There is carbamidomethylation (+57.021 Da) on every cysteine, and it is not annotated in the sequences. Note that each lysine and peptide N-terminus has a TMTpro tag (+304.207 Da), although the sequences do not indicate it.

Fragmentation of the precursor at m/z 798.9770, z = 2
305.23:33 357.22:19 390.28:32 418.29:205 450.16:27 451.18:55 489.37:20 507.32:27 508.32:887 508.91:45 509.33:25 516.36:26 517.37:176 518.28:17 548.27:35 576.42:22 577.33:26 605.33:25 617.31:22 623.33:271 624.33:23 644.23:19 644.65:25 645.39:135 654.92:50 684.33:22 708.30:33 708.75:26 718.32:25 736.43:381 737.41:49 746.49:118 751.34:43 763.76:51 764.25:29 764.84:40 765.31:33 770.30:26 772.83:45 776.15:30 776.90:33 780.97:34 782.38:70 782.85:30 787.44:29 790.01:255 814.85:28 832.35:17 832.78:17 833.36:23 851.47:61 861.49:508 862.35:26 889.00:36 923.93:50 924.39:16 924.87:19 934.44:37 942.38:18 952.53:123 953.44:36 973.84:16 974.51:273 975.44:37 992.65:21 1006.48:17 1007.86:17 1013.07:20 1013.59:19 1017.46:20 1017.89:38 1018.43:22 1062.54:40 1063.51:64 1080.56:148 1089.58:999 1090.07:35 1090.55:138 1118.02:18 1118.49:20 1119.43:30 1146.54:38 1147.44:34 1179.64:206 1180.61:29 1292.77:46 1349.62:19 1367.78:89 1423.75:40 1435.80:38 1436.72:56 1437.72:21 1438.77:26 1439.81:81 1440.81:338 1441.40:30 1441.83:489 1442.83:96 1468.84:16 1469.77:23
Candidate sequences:
1. LVQTDLDGK (99%)
Modifications: only the fixed ones
Elemental formula: C58[13C]14H123N13[15N]4O22
Calculated monoisotopic mass: 1595.9380 Da
Share of listed intensity explained: 63%
From protein: Zinc metalloproteinase / aureolysin (KY5_6977c, A0A291QKM1)
Protein positions: 898-906
Species: Streptomyces formicae
Fragment annotation:
m/z 390.28: a1
m/z 418.29: b1
m/z 451.18: y1
m/z 489.37: a2
m/z 508.32: y2
m/z 517.37: b2
m/z 518.28: b2 13C
m/z 605.33: y3-H2O
m/z 623.33: y3
m/z 624.33: y3 13C
m/z 645.39: b3
m/z 736.43: y4
m/z 737.41: y4 13C
m/z 746.49: b4
m/z 790.01: prec-H2O++
m/z 851.47: y5
m/z 861.49: b5
m/z 862.35: b5 13C
m/z 934.44: y6-H2O
m/z 952.53: y6
m/z 953.44: y6 13C
m/z 974.51: b6
m/z 975.44: b6 13C
m/z 1062.54: y7-H2O
m/z 1063.51: y7-NH3
m/z 1080.56: y7
m/z 1089.58: b7
m/z 1146.54: b8
m/z 1147.44: b8 13C
m/z 1179.64: y8
m/z 1180.61: y8 13C

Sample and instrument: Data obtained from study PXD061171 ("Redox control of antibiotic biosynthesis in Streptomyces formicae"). In terms of species, the sample is from Streptomyces formicae. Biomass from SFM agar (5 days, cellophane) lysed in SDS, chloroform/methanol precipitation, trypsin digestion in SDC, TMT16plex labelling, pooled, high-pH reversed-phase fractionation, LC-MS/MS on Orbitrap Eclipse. Recorded for this sample: material: whole-cell biomass; medium: SFM agar; time: 5 days growth. The sample was digested using trypsin. Instrument used: Orbitrap Eclipse. Fragmentation used: CID. Fragment tolerance: 0.5 m/z.